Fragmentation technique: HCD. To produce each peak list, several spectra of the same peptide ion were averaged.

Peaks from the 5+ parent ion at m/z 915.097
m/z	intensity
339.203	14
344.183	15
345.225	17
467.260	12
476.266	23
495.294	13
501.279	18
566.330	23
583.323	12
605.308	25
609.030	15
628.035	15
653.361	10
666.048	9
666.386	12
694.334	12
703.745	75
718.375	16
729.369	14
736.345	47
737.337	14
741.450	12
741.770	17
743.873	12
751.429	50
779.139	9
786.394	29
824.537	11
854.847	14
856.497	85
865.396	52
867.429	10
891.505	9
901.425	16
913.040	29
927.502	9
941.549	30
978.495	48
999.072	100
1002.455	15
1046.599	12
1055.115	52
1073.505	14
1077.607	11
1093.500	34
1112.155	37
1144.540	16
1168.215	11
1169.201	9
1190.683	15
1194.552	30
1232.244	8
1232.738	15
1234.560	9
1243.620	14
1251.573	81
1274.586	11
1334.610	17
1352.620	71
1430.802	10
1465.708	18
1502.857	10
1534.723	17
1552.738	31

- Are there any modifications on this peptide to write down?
  No, none.

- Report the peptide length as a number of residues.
  44 residues.

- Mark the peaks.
  b3 (339.203), y3 (345.225), b4 (467.260), y4 (476.266), int PILGN (495.294), b5 (566.330), y5 (605.308), b6 (653.361), y6 (736.345), y6 iso1 (737.337), b15²⁺ (751.429), b17²⁺ (856.497), y7 (865.396), b18²⁺ (913.040), b19²⁺ (941.549), b21-NH3²⁺ (1046.599), b21²⁺ (1055.115), y9 (1093.500), y10 (1194.552), y11 (1251.573), y12-H2O (1334.610), y12 (1352.620), y13 (1465.708), y14-H2O (1534.723), y14 (1552.738)

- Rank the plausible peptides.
  1) PLQQVSGPLGGRPTLPILGNLLLQVADGTLSLTGTDLEMEMVAR (confidence 99%)

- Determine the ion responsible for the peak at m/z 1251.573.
  The ion at m/z 1251.573 is y11, corresponding to the last 11 residues (GTDLEMEMVAR), charge 1+.

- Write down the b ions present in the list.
  b3, b4, b5, b6, b15, b17, b18, b19 and b21.

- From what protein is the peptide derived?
  Beta sliding clamp (dnaN, P0A988), residues 13 to 56.

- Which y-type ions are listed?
  y3, y4, y5, y6, y7, y9, y10, y11, y12, y13 and y14.